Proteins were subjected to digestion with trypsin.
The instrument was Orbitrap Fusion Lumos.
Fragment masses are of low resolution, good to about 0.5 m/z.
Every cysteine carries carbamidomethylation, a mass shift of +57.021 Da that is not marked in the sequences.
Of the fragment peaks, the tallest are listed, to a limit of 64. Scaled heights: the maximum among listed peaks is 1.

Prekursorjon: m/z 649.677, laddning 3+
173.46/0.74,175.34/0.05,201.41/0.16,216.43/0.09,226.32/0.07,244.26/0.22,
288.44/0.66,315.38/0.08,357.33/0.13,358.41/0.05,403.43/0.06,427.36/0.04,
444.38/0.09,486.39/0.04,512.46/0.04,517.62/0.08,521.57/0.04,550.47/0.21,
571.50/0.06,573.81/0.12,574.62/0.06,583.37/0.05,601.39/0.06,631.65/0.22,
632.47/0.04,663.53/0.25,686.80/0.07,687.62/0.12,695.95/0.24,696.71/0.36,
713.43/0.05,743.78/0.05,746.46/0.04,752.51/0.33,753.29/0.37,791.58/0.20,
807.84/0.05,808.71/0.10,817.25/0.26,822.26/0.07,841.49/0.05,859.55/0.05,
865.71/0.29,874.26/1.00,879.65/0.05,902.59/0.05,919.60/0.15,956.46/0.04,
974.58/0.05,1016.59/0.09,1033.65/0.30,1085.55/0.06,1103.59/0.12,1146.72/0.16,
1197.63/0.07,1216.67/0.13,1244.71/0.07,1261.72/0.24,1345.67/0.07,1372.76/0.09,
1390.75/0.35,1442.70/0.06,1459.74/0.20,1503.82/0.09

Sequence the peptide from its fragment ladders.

Precursor (3+) at m/z 649.677: neutral mass 1946.009 Da.

The y-ion series, read from the C-terminus, with a start of 19.018 (water plus a proton):
y1 175.34: +156.32 = R
y2 288.44: +113.10 = L/I
y3 403.43: +114.99 = D
y4 550.47: +147.04 = F
y5 663.53: +113.06 = L/I
y6 791.58: +128.05 = K/Q
y7 919.60: +128.02 = K/Q
y8 1033.65: +114.05 = N
y9 1146.72: +113.07 = L/I
y10 1261.72: +115.00 = D
y11 1390.75: +129.03 = E
y12 1503.82: +113.07 = L/I
Last y ion to MH+: 443.20 = an open gap

b series read N-terminus first; origin at a proton (1.007):
b2 201.41: +200.40 = possibly A + E, or L/I + S, or T + V
b3 315.38: +113.97 = N
b4 444.38: +129.00 = E

These singly charged ions give only part of the sequence: (200.40 Da)NELEDLN(K/Q)(K/Q)LFDLR. Any L could be I.

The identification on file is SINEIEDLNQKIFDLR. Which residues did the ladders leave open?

Gap 200.40 -> SI (200.116)
Its calculated mass is 1946.011 Da, and the precursor gives 1946.009.

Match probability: 99%
Explained peaks:
m/z 173.46: a2
m/z 175.34: y1
m/z 201.41: b2
m/z 288.44: y2
m/z 315.38: b3
m/z 403.43: y3
m/z 427.36: b4-NH3
m/z 444.38: b4
m/z 517.62: y8^2
m/z 550.47: y4
m/z 573.81: y9^2
m/z 583.37: y14^3
m/z 631.65: y10^2
m/z 663.53: y5
m/z 695.95: y11^2
m/z 752.51: y12^2
m/z 791.58: y6
m/z 817.25: y13^2
m/z 874.26: y14^2
m/z 902.59: y7-NH3
m/z 919.60: y7
m/z 1016.59: y8-NH3
m/z 1033.65: y8
m/z 1146.72: y9
m/z 1244.71: y10-NH3
m/z 1261.72: y10
m/z 1372.76: y11-H2O
m/z 1390.75: y11
m/z 1503.82: y12